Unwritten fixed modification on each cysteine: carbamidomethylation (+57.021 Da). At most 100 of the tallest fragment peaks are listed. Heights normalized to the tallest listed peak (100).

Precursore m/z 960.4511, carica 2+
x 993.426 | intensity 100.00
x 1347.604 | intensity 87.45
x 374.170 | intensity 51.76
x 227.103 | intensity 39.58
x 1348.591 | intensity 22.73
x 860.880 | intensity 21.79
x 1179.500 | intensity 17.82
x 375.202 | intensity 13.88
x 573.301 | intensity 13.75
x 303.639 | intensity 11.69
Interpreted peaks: int PE = 227.103, int PEF = 374.170, y(3) = 375.202, b(5) = 573.301, y(14)(2+) = 860.880, y(8) = 993.426, y(9) = 1179.500, y(11) = 1347.604
ID: KAPEFPAWPQYDDAER
Probability: 0.90
Molecular formula: C88H122N22O27 | Monoisotopic mass: 1918.8850 Da | Precursor error: +1.4 ppm | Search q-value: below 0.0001 | Protein: 3-amino-5-hydroxybenzoate synthase (rifK, O52552) | Residues: 5-20 | Species: Amycolatopsis mediterranei | Measured neutral mass: 1918.888 Da

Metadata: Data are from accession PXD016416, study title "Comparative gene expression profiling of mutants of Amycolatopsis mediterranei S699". The sample is from Amycolatopsis mediterranei S699. Conditions of this sample: material: cells. Cleaved with trypsin. MS/MS acquired on Q Exactive.